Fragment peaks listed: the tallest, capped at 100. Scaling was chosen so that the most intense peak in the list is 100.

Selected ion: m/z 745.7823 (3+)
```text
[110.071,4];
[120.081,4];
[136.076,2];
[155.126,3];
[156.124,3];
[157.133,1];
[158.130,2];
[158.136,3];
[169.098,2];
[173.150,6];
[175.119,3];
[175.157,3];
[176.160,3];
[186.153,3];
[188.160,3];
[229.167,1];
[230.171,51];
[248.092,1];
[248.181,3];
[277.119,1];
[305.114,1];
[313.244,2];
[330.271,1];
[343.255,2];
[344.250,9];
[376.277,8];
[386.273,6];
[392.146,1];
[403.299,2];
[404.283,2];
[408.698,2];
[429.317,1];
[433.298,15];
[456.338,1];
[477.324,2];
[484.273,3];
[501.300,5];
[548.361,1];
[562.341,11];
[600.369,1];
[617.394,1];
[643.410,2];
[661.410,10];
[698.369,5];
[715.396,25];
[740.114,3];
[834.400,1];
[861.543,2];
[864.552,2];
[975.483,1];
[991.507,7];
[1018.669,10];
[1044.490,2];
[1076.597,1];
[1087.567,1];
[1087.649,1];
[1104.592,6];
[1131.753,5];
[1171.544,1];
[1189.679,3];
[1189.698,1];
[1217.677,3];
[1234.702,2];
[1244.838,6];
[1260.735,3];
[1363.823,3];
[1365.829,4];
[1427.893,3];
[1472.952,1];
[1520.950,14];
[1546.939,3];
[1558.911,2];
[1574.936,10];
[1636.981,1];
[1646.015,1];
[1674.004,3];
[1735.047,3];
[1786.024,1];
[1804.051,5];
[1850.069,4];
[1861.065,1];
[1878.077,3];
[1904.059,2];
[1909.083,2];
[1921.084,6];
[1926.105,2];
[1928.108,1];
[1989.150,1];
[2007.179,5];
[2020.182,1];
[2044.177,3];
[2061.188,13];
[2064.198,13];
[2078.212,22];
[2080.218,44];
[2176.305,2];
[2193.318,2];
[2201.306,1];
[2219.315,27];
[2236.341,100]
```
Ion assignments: 230.171 tag ion; 715.396 b(4); 433.298 y(2); 1520.950 y(9); 562.341 y(3); 1018.669 y(5); 661.410 y(4); 1574.936 b(9); 376.277 y(1); 991.507 b(6); 386.273 b(1); 1244.838 y(7); 1104.592 b(7); 501.300 b(2); 1131.753 y(6); 698.369 b(4)-NH3; 120.081 F immonium; 1850.069 y(12); 1217.677 b(8); 1674.004 b(10); 484.273 b(2)-NH3; 1546.939 a(9); 1735.047 y(11); 1189.679 a(8); 740.114 precursor-NH3^3; 1646.015 a(10); 1076.597 a(7); 392.146 int. DFE; 1087.567 b(7)-NH3; 600.369 b(3); 1786.024 b(11)-NH3
Sequences that fit: {"[TMT6plex]-RDVDFELIK[TMT6plex]VEGK[TMT6plex]": "99%"}
Modifications: a TMT 6/10/11-plex tag on the N-terminus, a TMT 6/10/11-plex tag on K9 and a TMT 6/10/11-plex tag on K13 | Chemical formula: C93[13C]12H174N21[15N]3O28 | Calculated mass: 2234.3243 Da | Mass error: +0.3 ppm | Share of listed intensity explained: 39% | Cleavages seen: 11 of 12 | Taxon: Homo sapiens

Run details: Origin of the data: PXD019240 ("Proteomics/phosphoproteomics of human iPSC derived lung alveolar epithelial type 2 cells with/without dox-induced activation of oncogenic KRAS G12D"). Organism of origin: Homo sapiens. Experimental condition: strain: iPSC line with NKX2-1 GFP and SFTPC tdTomato reporters; material: iPSC-derived alveolar epithelial type 2 cells; genotype: doxycycline-inducible KRAS G12D in AAVS1; extract: whole proteome; tmt mix: doxycycline vs vehicle. The sample was digested using trypsin. For these measurements the instrument was Q Exactive HF-X. Charge deconvolution was applied to those fragments whose charge was readable.